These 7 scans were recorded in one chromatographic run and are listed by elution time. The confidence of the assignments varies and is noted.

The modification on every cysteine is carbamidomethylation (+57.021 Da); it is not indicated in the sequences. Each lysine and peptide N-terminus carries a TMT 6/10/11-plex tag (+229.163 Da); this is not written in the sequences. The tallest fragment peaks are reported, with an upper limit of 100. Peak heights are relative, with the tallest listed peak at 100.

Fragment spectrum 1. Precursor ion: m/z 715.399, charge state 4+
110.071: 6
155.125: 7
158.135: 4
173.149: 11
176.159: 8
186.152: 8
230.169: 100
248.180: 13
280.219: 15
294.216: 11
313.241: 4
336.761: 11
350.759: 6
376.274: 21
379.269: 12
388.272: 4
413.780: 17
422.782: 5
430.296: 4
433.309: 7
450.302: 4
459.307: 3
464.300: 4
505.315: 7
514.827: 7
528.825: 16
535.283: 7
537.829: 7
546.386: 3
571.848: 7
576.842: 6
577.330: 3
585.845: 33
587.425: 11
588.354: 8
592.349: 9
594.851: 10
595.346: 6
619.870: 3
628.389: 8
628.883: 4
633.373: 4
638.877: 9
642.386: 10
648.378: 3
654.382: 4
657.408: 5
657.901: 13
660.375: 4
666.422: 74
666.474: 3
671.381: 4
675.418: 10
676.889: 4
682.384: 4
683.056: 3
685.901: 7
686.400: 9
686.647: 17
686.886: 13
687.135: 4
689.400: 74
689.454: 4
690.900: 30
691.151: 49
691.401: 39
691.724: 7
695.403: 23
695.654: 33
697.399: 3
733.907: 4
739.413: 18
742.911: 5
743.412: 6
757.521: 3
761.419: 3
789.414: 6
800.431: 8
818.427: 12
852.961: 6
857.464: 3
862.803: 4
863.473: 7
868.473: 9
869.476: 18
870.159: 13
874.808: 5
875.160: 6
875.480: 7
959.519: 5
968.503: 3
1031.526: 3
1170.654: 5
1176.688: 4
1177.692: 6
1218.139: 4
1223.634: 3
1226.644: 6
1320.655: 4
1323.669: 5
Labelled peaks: y1 +K 376.274, y2 +E 505.315, y3 +S 592.349, y4 +P 689.400, y6++ +KE 588.354, y7++ +T 638.877, y9++ +SN 739.413, b1 +K 587.425, b1++ 294.216, b2++ +I 350.759, b3++ +G 379.269, y5-H2O 800.431, y8-H2O++ 686.886, b4-H3PO4++ 413.780, b5-H3PO4++ 464.300, b6-H3PO4++ 528.825, b7-H3PO4++ 585.845, b8-H3PO4++ 642.386, b9-H3PO4++ 685.901, precursor-H3PO4++++ 690.900, cleaved tag 230.169, b9-H3PO4++ iso1 686.400, precursor-H3PO4++++ iso1 691.151, precursor-H3PO4++++ iso2 691.401
Peptide: KIGS[+79.9663]TENISNTKEPSEK
Certainty: likely, 80%
Alternatives: KIGST[+79.9663]ENISNTKEPSEK - unlikely, 20%
The fragments leave the site open.
Observed mass: 2857.567 Da

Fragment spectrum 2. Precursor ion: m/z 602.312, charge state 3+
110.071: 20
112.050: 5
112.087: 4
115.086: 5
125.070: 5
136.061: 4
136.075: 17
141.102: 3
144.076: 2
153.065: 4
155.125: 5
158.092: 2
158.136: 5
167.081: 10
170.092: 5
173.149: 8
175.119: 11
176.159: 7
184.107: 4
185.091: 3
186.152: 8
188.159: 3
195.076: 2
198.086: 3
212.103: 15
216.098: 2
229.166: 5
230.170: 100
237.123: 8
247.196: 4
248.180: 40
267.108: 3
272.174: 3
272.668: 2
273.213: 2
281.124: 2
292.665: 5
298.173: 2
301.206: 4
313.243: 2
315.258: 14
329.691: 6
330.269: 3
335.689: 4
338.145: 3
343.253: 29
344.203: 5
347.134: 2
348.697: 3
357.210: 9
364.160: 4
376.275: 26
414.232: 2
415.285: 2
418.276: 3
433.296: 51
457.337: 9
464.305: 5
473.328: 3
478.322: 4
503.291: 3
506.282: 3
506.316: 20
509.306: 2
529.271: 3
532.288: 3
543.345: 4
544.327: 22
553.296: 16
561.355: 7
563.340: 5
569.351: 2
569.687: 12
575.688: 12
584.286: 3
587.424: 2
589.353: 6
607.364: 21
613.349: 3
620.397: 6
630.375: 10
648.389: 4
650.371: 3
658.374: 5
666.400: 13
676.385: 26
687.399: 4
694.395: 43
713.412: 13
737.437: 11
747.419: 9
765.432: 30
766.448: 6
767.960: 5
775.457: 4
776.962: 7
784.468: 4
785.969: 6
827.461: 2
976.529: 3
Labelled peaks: y1 +K 376.275, y2 +G 433.296, y3 +Q 561.355, y4 +S 648.389, b1 +L 343.253, b2 +Y 506.316, b3 +T 607.364, b4 +S 694.395, b5 +A 765.432, b7 +PN 976.529, y2-H2O 415.285, y3-H2O 543.345, y3-NH3 544.327, y3-NH3++ 272.668, y4-H2O 630.375, b3-H2O 589.353, b4-H2O 676.385, b5-H2O 747.419, a1 315.258, a2 478.322, a4 666.400, a5 737.437, Imm-Y 136.075, cleaved tag 230.170
Peptide: LYTSAPNT[+79.9663]SQGK
Certainty: likely, 80%
Alternatives: LYTSAPNTS[+79.9663]QGK - unlikely, 20%
The fragments leave the site open.
Observed mass: 1803.914 Da

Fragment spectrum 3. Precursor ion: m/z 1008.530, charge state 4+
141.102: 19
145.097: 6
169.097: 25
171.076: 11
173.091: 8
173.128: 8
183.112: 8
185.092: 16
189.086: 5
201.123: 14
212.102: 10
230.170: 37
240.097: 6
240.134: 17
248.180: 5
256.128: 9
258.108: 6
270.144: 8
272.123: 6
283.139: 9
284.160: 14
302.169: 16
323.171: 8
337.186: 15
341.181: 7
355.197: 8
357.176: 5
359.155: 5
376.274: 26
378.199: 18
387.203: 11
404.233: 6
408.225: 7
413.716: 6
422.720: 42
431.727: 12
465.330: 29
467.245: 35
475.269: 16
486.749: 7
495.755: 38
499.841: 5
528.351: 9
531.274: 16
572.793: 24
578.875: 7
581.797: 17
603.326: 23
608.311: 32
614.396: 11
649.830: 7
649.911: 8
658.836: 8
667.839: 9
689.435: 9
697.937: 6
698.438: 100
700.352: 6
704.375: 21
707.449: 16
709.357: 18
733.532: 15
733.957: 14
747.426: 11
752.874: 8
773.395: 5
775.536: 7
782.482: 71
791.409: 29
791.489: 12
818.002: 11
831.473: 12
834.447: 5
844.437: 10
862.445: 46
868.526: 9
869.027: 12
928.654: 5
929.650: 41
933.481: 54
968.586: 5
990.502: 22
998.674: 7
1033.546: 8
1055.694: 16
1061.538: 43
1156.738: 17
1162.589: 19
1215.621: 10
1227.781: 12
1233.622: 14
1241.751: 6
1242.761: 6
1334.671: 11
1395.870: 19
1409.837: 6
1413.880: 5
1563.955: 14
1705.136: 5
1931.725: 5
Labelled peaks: y1 +K 376.274, y2 +K 733.532, y4 +PV 929.650, y4++ 465.330, y10++ 747.426, y12++ +PA 831.473, y28+++ 1033.546, b2 +SS 404.233, b3 +A 475.269, b4 +Q 603.326, b5 +T 704.375, b6 +S 791.409, b7 +A 862.445, b8 +A 933.481, b9 +G 990.502, b10 +A 1061.538, b11 +T 1162.589, b12 +A 1233.622, b13 +T 1334.671, y5-H3PO4 998.674, y5-H3PO4++ 499.841, y6-H3PO4 1055.694, y6-H3PO4++ 528.351, y7-H3PO4 1156.738, y7-H3PO4++ 578.875, y8-H3PO4 1227.781, y8-H3PO4++ 614.396, y9-H3PO4++ 649.911, y10-H3PO4 1395.870, y10-H3PO4++ 698.438, y11-H3PO4++ 733.957, y12-H3PO4 1563.955, y12-H3PO4++ 782.482, y13-H3PO4++ 818.002, y14-H3PO4++ 868.526, y16-H3PO4++ 968.586, b6-H2O 773.395, b7-H2O 844.437, b12-H2O 1215.621, a7 834.447, int AP-CO 141.102, int AT-CO 145.097, int AP 169.097, int TS-H2O 171.076, int AT 173.091, int TV-CO 173.128, int TV-H2O 183.112, int TS 189.086, int TV 201.123, int APA 240.134, int TAP 270.144, int TVT-H2O 284.160, int TVT 302.169, int APAP 337.186, int TAPA 341.181, int PAPAA 408.225, cleaved tag 230.170, y14-H3PO4++ iso1 869.027
Peptide: SSAQTSAAGATATTSTSSTVTVTAPAPAATGS[+79.9663]PVKK
Certainty: confident, 99%
Modifications: phosphorylation on S32; Monoisotopic mass: 4030.1080 Da; Observed mass: 4030.091 Da

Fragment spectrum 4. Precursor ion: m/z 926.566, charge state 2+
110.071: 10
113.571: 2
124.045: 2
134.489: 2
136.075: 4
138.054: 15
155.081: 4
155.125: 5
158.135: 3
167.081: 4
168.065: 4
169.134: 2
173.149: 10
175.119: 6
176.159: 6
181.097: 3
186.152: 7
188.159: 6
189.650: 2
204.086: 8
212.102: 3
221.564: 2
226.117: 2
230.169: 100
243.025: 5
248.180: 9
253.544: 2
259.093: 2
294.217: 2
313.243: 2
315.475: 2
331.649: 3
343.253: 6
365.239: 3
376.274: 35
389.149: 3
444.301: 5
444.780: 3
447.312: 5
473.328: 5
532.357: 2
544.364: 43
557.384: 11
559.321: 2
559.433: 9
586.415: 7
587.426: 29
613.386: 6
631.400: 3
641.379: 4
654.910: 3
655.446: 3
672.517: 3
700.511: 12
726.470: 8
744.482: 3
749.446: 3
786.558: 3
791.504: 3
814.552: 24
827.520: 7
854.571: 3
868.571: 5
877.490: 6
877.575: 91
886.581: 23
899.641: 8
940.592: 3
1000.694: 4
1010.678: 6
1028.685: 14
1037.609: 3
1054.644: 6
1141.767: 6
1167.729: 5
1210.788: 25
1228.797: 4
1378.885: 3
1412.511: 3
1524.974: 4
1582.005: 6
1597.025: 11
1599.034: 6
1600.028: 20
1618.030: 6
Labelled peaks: y1 +K 376.274, y2 +A 447.312, y3 +P 544.364, b1 +K 587.426, b2 +L 700.511, b3 +N 814.552, b5 +LT 1028.685, b6 +L 1141.767, y4-H3PO4 613.386, y5-H3PO4 726.470, y6-H3PO4 827.520, y7-H3PO4 940.592, y8-H3PO4 1054.644, y9-H3PO4 1167.729, b5-H2O 1010.678, b7-H3PO4 1210.788, b9-H3PO4 1378.885, a1 559.433, a2 672.517, a3 786.558, a5 1000.694, precursor-H3PO4++ 877.575, cleaved tag 230.169
Peptide: KLNLTLS[+79.9663]PAK
Certainty: confident, 99%
Modifications: phosphorylation on S7; Monoisotopic mass: 1851.1203 Da; Observed mass: 1851.117 Da

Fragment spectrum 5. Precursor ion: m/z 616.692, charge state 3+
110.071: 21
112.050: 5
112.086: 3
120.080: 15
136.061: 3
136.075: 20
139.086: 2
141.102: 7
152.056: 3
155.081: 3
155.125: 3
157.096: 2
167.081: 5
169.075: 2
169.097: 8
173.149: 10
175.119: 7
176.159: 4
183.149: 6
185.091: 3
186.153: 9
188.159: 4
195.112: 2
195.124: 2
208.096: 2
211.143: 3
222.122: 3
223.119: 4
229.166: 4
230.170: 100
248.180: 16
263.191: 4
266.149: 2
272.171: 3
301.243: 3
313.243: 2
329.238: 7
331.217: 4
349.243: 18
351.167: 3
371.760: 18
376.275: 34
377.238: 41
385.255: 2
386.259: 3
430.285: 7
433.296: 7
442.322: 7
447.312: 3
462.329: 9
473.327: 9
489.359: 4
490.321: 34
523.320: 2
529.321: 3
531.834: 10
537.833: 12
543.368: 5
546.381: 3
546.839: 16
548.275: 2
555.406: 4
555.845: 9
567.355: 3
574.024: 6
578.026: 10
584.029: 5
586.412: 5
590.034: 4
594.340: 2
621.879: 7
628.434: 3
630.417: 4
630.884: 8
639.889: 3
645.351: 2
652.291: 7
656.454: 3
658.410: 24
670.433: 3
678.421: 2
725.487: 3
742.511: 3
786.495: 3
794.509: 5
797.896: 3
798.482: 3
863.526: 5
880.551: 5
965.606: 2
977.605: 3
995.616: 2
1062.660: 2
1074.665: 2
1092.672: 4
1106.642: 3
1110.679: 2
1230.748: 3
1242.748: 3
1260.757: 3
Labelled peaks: y1 +K 376.275, y4 +PLR 742.511, y4++ 371.760, b1 +F 377.238, b2 +I 490.321, b4 +PA 658.410, y3-NH3 628.434, y4-NH3 725.487, y7-H3PO4 995.616, y8-H3PO4 1092.672, y8-H3PO4++ 546.839, y10-H3PO4 1260.757, y10-H3PO4++ 630.884, a1 349.243, a2 462.329, a4 630.417, precursor-H3PO4+++ 584.029, int PAP 266.149, Imm-R-NH3 112.086, Imm-F 120.080, cleaved tag 230.170
Peptide: FIPAPPSS[+79.9663]PLRK
Certainty: likely, 75%
Alternatives: FIPAPPS[+79.9663]SPLRK - unlikely, 20%
The fragments leave the site open.
Observed mass: 1847.054 Da

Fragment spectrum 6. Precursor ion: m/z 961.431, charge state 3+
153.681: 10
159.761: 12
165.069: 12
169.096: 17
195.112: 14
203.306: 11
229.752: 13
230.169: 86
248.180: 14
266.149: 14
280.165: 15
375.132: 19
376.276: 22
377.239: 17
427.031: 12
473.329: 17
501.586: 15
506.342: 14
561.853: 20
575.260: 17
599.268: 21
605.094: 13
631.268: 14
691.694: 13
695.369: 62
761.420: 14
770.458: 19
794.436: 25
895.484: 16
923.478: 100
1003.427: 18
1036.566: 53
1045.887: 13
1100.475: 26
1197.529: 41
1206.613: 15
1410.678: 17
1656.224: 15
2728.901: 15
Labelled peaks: b1 +F 377.239, b4 +FGN 695.369, b5 +V 794.436, b6 +E 923.478, b7 +L 1036.566, b10 +MQD 1410.678, y5-H3PO4 575.260, y12-H3PO4++ 631.268, a6 895.484, int PPA 266.149, int MQD 375.132, cleaved tag 230.169
Peptide: FFGNVELMQDLPPASSSCPS[+79.9663]M[+15.9949]SR
Certainty: possible, 45%
Alternatives: FFGNVELMQDLPPASSSCPSM[+15.9949]S[+79.9663]R - possible, 40%; something unlisted - unlikely, 15%
The fragments leave the site open.
Observed mass: 2881.271 Da

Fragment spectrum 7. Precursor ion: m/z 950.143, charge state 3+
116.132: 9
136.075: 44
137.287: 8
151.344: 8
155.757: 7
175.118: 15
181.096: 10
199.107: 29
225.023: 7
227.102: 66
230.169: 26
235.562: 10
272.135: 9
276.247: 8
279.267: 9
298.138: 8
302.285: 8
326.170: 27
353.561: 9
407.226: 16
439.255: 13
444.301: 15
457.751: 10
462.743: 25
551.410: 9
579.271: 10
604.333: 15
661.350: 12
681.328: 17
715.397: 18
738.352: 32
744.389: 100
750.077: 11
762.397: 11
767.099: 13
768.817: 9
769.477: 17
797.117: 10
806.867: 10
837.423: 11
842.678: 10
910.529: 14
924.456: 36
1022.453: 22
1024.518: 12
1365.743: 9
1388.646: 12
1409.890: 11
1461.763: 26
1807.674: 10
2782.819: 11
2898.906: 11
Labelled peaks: y1 +R 175.118, y6 681.328, y7 +G 738.352, y8 +V 837.423, y9 +S 924.456, y14 1461.763, b2 +TL 444.301, b3 +C 604.333, b4 +G 661.350, y2-NH3 272.135, b5-H3PO4 744.389, b7-H2O 1022.453, int PT-H2O 181.096, int PT 199.107, int PE 227.102, int APE 298.138, int PEV 326.170, int PEVL 439.255, Imm-Y 136.075, cleaved tag 230.169
Peptide: TLCGT[+79.9663]PTYLAPEVLVSVGTAGYNR
Certainty: possible, 60%
Alternatives: TLCGTPT[+79.9663]YLAPEVLVSVGTAGYNR - unlikely, 20%; TLCGTPTY[+79.9663]LAPEVLVSVGTAGYNR - unlikely, 10%
The fragments leave the site open.
Observed mass: 2847.407 Da

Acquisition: This sample is of Homo sapiens origin. The study asks how pancreatic cancer cells adapt to pharmacologic inhibition of the amino acid transporter LAT1. MIA PaCa-2 cells were treated with the LAT1 inhibitor JPH203, and a second experiment combined it with the AKT inhibitor MK-2206. Each experiment is one TMT-multiplexed set: the phosphoproteomics set was enriched by IMAC and run as several fractions, and the combination set was run as two runs. Digested with trypsin. Mass spectrometer used: Q Exactive.